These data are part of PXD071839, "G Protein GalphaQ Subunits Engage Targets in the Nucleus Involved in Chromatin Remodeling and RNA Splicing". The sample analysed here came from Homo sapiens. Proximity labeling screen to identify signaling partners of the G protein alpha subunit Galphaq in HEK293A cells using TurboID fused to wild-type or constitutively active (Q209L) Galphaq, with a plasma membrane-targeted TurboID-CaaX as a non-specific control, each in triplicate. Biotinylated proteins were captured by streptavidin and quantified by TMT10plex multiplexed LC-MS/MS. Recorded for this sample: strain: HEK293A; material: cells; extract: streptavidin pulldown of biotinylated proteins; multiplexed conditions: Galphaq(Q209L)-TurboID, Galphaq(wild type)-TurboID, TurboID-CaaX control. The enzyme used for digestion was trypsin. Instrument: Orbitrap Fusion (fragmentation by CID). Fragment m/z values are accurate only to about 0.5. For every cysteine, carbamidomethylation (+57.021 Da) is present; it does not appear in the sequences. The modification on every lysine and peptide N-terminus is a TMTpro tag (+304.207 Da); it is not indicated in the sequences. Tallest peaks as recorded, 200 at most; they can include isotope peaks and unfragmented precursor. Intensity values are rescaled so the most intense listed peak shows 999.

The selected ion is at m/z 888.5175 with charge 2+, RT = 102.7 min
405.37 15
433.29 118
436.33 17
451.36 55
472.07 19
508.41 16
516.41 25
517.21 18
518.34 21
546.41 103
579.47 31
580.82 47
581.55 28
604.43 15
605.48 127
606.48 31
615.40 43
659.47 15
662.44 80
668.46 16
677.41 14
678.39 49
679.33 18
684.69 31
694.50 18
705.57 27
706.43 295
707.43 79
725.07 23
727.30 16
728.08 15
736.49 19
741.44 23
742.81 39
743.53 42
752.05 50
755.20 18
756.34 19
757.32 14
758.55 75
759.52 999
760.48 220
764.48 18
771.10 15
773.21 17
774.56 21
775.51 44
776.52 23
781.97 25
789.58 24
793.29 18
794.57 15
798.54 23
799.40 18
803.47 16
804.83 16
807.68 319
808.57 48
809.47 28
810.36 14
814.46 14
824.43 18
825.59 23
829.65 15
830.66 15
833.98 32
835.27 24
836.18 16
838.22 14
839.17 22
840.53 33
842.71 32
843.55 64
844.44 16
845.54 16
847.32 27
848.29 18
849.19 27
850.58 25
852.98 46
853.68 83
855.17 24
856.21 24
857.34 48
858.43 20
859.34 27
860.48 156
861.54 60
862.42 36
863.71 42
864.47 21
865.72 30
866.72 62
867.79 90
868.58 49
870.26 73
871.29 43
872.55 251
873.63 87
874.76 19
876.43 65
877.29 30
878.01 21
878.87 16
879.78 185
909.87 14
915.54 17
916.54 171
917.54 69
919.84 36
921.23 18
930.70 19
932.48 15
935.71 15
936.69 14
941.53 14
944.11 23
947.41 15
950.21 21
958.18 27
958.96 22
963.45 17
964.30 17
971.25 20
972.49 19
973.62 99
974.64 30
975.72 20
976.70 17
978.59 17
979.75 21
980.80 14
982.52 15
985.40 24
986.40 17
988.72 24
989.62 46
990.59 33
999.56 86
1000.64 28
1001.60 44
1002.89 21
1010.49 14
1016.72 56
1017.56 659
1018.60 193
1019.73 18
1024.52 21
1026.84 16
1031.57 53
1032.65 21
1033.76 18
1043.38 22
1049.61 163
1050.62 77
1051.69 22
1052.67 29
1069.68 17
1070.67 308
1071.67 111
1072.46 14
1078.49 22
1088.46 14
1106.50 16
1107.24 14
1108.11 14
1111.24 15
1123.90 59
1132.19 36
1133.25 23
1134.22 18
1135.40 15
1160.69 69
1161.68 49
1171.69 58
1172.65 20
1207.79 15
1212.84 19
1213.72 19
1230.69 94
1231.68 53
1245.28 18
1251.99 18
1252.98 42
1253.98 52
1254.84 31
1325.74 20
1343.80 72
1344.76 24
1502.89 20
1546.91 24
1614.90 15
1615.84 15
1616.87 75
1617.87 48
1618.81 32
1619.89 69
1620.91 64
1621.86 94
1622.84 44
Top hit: QLCPLTPGPGK
Probability correct: 99%
Modifications: only the fixed ones | Formula: C67[13C]14H136N16[15N]4O21S | Calculated mass: 1775.0261 Da | Mass error: -3.2 ppm | Share of listed intensity explained: 48% | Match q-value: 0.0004 | Organism: Homo sapiens | Residues whose order the peaks leave open: P9-G10
Peak identities: b(1)+ (433.29), y(1)+ (451.36), a(2)+ (518.34), b(2)+ (546.41), y(3)+ (605.48), y(3)+ 13C (606.48), y(4)+ (662.44), a(3)+ (678.39), b(3)+ (706.43), b(3)+ 13C (707.43), y(5)+ (759.52), y(5)+ 13C (760.48), a(4)+ (775.51), y(6)-NH3+ (843.55), y(6)-NH3+ 13C (844.44), y(6)+ (860.48), y(6)+ 13C (861.54), precursor-H2O++ (879.78), b(5)+ (916.54), b(5)+ 13C (917.54), y(7)+ (973.62), y(7)+ 13C (974.64), a(6)+ (989.62), b(6)-H2O+ (999.56), b(6)+ (1017.56), b(6)+ 13C (1018.60), y(8)-H2O+ (1052.67), y(8)+ (1070.67), y(8)+ 13C (1071.67), b(8)+ (1171.69), b(8)+ 13C (1172.65), y(9)+ (1230.69), y(9)+ 13C (1231.68), y(10)+ (1343.80), y(10)+ 13C (1344.76)